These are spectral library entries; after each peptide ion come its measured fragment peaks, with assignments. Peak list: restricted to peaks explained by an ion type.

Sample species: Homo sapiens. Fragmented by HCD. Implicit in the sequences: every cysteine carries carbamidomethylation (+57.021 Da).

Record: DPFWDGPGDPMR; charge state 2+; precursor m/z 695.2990
  120.081|100 [immonium F]
  155.082|10 [internal GP]
  159.092|16 [immonium W]
  175.119|15 [y1]
  185.092|24 [a2]
  213.087|37 [b2]
  217.133|9 [internal PF-CO]
  245.128|8 [internal PF]
  306.161|9 [y2]
  334.155|10 [internal FW]
  342.144|10 [b3-H2O]
  360.155|60 [b3]
  386.186|5 [y3-NH3]
  403.212|99 [y3]
  449.181|5 [internal FWD]
  518.237|14 [y4]
  546.236|13 [b4]
  661.264|6 [b5]
  672.314|19 [y6]
  729.335|64 [y7]
  844.361|56 [y8]
  1030.439|27 [y9]
  1177.515|10 [y10]
Probability: 99%

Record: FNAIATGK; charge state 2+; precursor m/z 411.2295
  120.081|100 [immonium F]
  129.103|15 [y1-H2O]
  130.087|6 [y1-NH3]
  147.113|9 [y1]
  157.134|5 [internal AI-CO]
  173.093|3 [internal AT]
  185.129|4 [internal AI]
  186.088|2 [internal NA]
  186.124|7 [y2-H2O]
  204.135|22 [y2]
  234.123|3 [a2]
  245.092|18 [b2-NH3]
  262.119|25 [b2]
  287.171|3 [y3-H2O]
  299.174|3 [internal NAI]
  305.182|24 [y3]
  316.130|3 [b3-NH3]
  333.157|9 [b3]
  358.209|14 [y4-H2O]
  376.219|35 [y4]
  489.304|11 [y5]
  542.329|2 [y6-H2O]
  560.341|27 [y6]
  657.357|5 [y7-NH3]
  674.383|10 [y7]
Probability: 99%

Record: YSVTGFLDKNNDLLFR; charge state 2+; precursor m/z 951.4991
  120.081|63 [immonium F]
  136.076|100 [immonium Y]
  175.120|55 [y1]
  251.104|46 [b2]
  332.163|27 [b3-H2O]
  548.358|51 [y4]
  726.382|32 [y12 2+]
  776.918|33 [y13 2+]
  777.416|62 [y6]
  826.444|25 [y14 2+]
  891.478|39 [y7]
  942.988|50 [prec-NH3 2+]
  1019.562|56 [y8]
  1117.570|47 [y9-NH3]
  1134.603|64 [y9]
  1247.676|40 [y10]
  1394.740|27 [y11]
  1451.753|39 [y12]
  1552.810|36 [y13]
  1727.847|28 [b15]
Probability: 99%

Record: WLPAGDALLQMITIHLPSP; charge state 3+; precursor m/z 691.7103
  101.072|16 [immonium Q]
  104.053|20 [immonium M]
  110.072|25 [immonium H]
  116.071|71 [y1]
  159.092|20 [immonium W]
  185.092|25 [y2-H2O]
  203.103|11 [y2]
  242.151|14 [internal LQ]
  251.151|18 [internal IH]
  272.176|100 [a2]
  300.160|27 [y3]
  341.146|29 [internal PAGD]
  352.199|16 [internal TIH]
  412.183|16 [internal PAGDA]
  465.283|31 [internal ITIH]
  525.269|36 [internal PAGDAL]
  550.298|12 [y5]
  711.339|12 [b7]
  764.434|26 [y7]
  766.413|24 [y14-NH3 2+]
  824.432|25 [b8]
  877.515|14 [y8]
  1008.556|13 [y9]
Probability: 99%

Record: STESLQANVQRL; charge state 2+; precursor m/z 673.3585
  102.055|6 [immonium E]
  161.092|16 [a2]
  171.076|42 [b2-H2O]
  189.087|30 [b2]
  288.202|39 [y2]
  300.119|37 [b3-H2O]
  318.131|9 [b3]
  387.152|34 [b4-H2O]
  405.162|27 [b4]
  416.259|29 [y3]
  500.232|8 [b5-H2O]
  515.328|19 [y4]
  629.371|36 [y5]
  646.303|6 [b6]
  700.410|100 [y6]
  811.437|16 [y7-NH3]
  828.465|96 [y7]
  941.553|30 [y8]
  1028.589|51 [y9]
Probability: 99%